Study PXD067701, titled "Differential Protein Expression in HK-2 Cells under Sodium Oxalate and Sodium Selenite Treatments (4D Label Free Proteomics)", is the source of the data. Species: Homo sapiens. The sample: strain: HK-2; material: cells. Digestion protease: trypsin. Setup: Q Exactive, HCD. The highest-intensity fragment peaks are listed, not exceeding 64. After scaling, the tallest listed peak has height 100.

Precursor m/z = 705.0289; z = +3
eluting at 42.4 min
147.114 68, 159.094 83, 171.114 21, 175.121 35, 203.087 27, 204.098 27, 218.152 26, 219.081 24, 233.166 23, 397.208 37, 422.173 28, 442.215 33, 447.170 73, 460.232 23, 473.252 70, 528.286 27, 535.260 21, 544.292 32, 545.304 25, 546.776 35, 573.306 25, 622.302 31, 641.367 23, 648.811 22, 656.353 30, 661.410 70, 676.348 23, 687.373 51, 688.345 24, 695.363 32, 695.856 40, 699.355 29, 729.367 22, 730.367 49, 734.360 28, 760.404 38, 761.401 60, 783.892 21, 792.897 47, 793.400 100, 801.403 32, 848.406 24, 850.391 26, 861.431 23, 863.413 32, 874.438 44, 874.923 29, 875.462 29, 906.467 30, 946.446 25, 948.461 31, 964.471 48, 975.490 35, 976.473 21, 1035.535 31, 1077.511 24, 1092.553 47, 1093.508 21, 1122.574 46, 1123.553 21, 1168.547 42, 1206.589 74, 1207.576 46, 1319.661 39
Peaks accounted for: 147.114: y1, 218.152: y2, 397.208: b7++, 546.776: y10++, 699.355: parent-NH3+++, 761.401: y7-H2O, 793.400: b7, 948.461: b17++, 964.471: y9, 1092.553: y10
Possible peptides:
* HQNLNSVDLQNAAEM[+15.9949]LTAK | 90%
Calculated monoisotopic mass: 2112.0270 Da; Precursor mass error: +17.9 ppm; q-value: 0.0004; Protein match: Rho GTPase-activating protein 29 (ARHGAP29, Q52LW3); Measured neutral mass: 2112.065 Da